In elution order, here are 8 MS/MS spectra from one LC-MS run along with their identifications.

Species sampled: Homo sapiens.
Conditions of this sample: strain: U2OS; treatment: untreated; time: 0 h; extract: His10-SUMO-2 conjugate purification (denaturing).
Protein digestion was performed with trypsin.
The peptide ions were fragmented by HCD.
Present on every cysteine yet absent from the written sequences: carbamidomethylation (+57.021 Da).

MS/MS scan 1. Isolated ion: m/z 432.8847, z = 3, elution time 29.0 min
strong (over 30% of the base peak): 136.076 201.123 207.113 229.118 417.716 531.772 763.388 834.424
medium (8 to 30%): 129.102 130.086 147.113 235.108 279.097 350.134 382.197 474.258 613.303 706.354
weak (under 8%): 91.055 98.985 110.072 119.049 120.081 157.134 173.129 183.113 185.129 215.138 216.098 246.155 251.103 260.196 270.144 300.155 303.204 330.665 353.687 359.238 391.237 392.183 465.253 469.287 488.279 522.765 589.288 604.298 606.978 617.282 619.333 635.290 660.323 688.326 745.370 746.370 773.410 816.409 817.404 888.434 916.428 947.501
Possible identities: {"AYDLAGSCRGVK": "almost certain, 99%"}
Peak annotations: y1 at 147.11, y3 at 303.20, y5 at 619.33, y6^2+ at 353.69, y7 at 763.39, y7^2+ at 382.20, y8 at 834.42, y8^2+ at 417.72, y9 at 947.50, y9^2+ at 474.26, y10^2+ at 531.77, y11^2+ at 613.30, b2 at 235.11, b3 at 350.13, y1-H2O at 129.10, y1-NH3 at 130.09, y7-H2O at 745.37, y8-H2O at 816.41, y8-NH3 at 817.40, y9-H2O^2+ at 465.25, y10-H2O^2+ at 522.77, y11-H2O^2+ at 604.30, a2 at 207.11, int. LA-CO at 157.13, int. LA at 185.13, int. DL-CO at 201.12, int. AGS at 216.10, int. DL at 229.12, int. YD-CO at 251.10, int. YD at 279.10, int. DLA at 300.16, int. YDL at 392.18, immonium Y at 136.08

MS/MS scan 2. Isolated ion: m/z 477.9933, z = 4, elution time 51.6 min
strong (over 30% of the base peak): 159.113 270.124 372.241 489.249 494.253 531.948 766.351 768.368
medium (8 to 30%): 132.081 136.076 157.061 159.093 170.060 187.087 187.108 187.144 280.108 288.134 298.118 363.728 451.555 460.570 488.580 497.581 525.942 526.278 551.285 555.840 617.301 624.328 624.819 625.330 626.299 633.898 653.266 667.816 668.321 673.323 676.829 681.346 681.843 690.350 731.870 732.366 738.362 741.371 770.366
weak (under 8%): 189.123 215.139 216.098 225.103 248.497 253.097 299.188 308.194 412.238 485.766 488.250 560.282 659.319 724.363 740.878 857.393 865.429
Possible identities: {"EWLTNFMEDRRQRK": "highly likely, 90%"}
Peak annotations: y5^2+ at 372.24, y5^3+ at 248.50, y10^2+ at 690.35, y10^3+ at 460.57, y11^2+ at 740.88, y11^3+ at 494.25, y12^3+ at 531.95, y5-NH3^2+ at 363.73, y7-NH3^2+ at 485.77, y8-NH3^2+ at 551.29, y9-H2O^2+ at 624.33, y9-NH3^2+ at 624.82, y10-H2O^2+ at 681.35, y10-NH3^2+ at 681.84, y11-H2O^2+ at 731.87, y11-NH3^2+ at 732.37, b2-H2O at 298.12, b5-H2O at 626.30, a2 at 288.13, immonium W at 159.09

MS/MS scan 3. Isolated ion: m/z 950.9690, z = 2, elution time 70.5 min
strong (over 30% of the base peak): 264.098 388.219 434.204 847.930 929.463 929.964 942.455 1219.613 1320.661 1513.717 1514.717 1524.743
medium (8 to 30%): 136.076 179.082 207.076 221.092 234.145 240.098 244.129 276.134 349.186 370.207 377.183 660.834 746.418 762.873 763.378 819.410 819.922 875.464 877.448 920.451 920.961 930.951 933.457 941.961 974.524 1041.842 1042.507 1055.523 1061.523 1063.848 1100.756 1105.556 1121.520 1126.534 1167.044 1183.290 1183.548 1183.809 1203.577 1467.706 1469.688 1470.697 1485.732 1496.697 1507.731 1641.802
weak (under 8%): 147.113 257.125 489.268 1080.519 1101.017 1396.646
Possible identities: {"[Carbamyl]-YGIGFTNMVERTTPGSK": "almost certain, 99%"}
Peak annotations: y1 at 147.11, y2 at 234.15, y4 at 388.22, y5 at 489.27, y7 at 746.42, y8 at 875.46, y9 at 974.52, y10 at 1105.56, y11 at 1219.61, y12 at 1320.66, y12^2+ at 660.83, y13 at 1467.71, y14 at 1524.74, y14^2+ at 762.87, y15^2+ at 819.41, y16^2+ at 847.93, b1 at 207.08, b2 at 264.10, b3 at 377.18, b4 at 434.20, b13 at 1513.72, y4-H2O at 370.21, y14-NH3 at 1507.73, b13-NH3 at 1496.70, a1 at 179.08, a3 at 349.19, parent-H2O^2+ at 941.96, parent-NH3^2+ at 942.46, immonium Y at 136.08, y14^2+ 13C at 763.38, b13 13C at 1514.72

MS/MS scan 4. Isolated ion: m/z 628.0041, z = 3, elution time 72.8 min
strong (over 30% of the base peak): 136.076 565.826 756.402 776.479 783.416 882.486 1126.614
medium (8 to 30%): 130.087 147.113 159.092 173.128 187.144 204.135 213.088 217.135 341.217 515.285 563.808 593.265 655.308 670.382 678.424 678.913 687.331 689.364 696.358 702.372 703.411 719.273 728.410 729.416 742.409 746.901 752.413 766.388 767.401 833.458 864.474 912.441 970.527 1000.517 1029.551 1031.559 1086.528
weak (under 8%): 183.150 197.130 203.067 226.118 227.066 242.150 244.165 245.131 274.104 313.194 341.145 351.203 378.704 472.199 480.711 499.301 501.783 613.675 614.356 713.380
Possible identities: {"[Carbamyl]-LRVSQEPFVFREFGK": "almost certain, 99%"}
Peak annotations: y1 at 147.11, y2 at 204.14, y3 at 351.20, y6 at 783.42, y7 at 882.49, y8 at 1029.55, y8^2+ at 515.29, y9 at 1126.61, y9^2+ at 563.81, b4 at 499.30, b6 at 756.40, b6^2+ at 378.70, b8 at 1000.52, y1-NH3 at 130.09, y6-NH3 at 766.39, y7-H2O at 864.47, a6 at 728.41, int. PF-CO at 217.14, int. PF at 245.13

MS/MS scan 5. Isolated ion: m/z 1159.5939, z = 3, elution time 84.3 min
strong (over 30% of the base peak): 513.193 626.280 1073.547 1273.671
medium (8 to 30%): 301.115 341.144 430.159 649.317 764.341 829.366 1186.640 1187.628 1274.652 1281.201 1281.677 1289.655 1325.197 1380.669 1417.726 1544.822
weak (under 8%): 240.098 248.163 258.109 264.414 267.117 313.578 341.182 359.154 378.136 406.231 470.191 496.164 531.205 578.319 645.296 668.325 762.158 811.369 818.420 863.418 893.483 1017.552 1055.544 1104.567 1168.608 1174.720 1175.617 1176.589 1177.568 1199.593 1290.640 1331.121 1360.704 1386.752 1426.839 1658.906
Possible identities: {"[Carbamyl]-EQETINASPIQQGGHSVISAISLPLVDQDGTTK": "highly likely, 90%"}
Peak annotations: y2 at 248.16, y4 at 406.23, y6 at 649.32, y7 at 764.34, y8 at 863.42, y10 at 1073.55, y11 at 1186.64, y12 at 1273.67, y13 at 1386.75, y15 at 1544.82, y25^2+ at 1281.20, b2 at 301.12, b3 at 430.16, b4 at 531.21, b7 at 829.37, y10-H2O at 1055.54, y11-H2O at 1168.61, b4-H2O at 513.19, b5-H2O at 626.28, b7-H2O at 811.37, int. QE-H2O at 240.10, int. QE at 258.11, int. PLVDQD at 668.33

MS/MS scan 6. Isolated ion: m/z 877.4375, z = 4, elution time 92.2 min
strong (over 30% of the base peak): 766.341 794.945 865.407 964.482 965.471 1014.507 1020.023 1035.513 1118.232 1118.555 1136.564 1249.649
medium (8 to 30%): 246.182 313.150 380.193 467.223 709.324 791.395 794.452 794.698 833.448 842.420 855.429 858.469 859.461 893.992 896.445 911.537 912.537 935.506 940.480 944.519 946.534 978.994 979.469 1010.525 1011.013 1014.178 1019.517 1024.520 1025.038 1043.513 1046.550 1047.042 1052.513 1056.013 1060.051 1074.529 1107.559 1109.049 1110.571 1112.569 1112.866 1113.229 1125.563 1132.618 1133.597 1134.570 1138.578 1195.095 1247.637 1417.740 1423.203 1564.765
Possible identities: {"GPPQSPVFEGVYNNSRMLHFLTAVVGSTCDVK": "highly likely, 90%"}
Peak annotations: y2 at 246.18, y6 at 709.32, y7 at 766.34, y8 at 865.41, y9 at 964.48, y10 at 1035.51, y11 at 1136.56, y12 at 1249.65, y18^2+ at 1011.01, y27^3+ at 1014.18, y30^3+ at 1118.23, b4 at 380.19, b5 at 467.22, b19^2+ at 1056.01, y11-H2O at 1118.56, y22-NH3^2+ at 1247.64, b10-NH3 at 979.47, b29-H2O^2+ at 1564.77, int. PQS at 313.15, y27^3+ 13C at 1014.51

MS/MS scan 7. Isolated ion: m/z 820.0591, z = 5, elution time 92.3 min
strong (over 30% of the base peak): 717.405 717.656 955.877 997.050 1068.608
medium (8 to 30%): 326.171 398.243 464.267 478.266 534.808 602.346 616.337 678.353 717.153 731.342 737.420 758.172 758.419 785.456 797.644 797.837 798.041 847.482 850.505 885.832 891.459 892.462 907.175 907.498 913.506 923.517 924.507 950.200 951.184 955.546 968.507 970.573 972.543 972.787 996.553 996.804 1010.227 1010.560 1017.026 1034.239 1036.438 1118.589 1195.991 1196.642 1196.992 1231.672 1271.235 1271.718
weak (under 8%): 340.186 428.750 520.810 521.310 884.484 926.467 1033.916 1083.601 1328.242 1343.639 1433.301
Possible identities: {"IPTAKPELFAYPLDWSIVDSILMERRIRPWINKK": "highly likely, 90%"}
Peak annotations: y15^2+ at 970.57, y20^3+ at 847.48, y21^2+ at 1328.24, y21^3+ at 885.83, y22^3+ at 923.52, y23^2+ at 1433.30, y23^3+ at 955.88, y24^3+ at 1010.23, y25^3+ at 1033.92, y29^3+ at 1195.99, b7 at 737.42, b8 at 850.51, b10 at 1068.61, b10^2+ at 534.81, b11 at 1231.67, b11^2+ at 616.34, int. PLD at 326.17, int. PEL at 340.19, int. PTAK at 398.24, y24^3+ 13C at 1010.56

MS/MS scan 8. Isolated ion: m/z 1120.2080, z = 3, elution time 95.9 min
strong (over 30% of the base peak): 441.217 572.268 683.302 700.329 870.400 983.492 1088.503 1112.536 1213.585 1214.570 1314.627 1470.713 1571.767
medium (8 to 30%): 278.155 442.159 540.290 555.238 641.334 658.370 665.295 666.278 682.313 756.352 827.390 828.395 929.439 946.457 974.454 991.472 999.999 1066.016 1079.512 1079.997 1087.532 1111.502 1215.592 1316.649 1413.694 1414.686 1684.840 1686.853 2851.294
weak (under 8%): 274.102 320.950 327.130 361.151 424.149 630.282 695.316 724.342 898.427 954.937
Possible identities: {"DGTANLQPQTLDTN[Deamidated]GFLTGVTTELNDTVYMK": "highly likely, 85%", "DGTANLQPQ[Deamidated]TLDTNGFLTGVTTELNDTVYMK": "less likely, 10%"}
Peak annotations (best match): y2 at 278.16, y3 at 441.22, y4 at 540.29, y5 at 641.33, y6 at 756.35, y7 at 870.40, y8 at 983.49, y9 at 1112.54, y10 at 1213.59, y11 at 1314.63, y12 at 1413.69, y13 at 1470.71, y14 at 1571.77, y15 at 1684.84, b3 at 274.10, b6 at 572.27, b7 at 700.33, b4-H2O at 327.13, b5-NH3 at 442.16, b6-NH3 at 555.24, b7-H2O at 682.31, b7-NH3 at 683.30, y12 13C at 1414.69